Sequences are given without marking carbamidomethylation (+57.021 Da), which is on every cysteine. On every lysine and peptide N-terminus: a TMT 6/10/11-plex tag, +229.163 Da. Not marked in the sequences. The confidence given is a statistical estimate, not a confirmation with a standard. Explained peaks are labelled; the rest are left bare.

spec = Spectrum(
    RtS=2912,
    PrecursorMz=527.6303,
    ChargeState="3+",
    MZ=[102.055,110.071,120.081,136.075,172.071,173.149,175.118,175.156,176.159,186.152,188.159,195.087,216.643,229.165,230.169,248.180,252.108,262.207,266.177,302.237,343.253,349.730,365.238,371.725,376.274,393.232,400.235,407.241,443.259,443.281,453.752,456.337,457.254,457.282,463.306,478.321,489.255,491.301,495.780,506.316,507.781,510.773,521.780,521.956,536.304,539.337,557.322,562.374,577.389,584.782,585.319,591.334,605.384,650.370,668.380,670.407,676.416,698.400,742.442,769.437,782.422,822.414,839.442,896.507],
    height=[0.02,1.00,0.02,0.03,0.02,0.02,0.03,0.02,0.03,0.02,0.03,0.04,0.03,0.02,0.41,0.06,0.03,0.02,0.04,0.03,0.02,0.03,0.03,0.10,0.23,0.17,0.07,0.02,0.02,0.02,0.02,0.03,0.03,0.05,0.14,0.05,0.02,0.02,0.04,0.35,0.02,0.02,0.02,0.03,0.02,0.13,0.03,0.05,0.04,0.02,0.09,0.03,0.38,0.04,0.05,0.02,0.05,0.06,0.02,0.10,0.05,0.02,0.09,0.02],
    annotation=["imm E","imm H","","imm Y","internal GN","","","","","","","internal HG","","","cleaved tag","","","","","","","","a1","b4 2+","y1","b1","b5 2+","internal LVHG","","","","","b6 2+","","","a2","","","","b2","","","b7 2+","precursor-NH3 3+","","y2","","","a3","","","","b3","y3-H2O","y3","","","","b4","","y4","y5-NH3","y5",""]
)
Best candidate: YLVHGNEYK
ID confidence: 0.99
Mods: only the fixed ones
Matched intensity: 73%
Cleavages seen: 8 of 8
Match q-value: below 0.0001
Order not fixed by the main ion series: none

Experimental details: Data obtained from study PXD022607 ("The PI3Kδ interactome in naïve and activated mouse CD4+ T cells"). Biological source: Mus musculus. Sample details: material: CD4+ T cell blasts; extract: streptavidin affinity purification; mixed: p110δ-AviTag vs control pull-down, unstimulated vs TCR-stimulated. The enzyme used for digestion was trypsin. Data were collected with HCD fragmentation on Q Exactive Plus.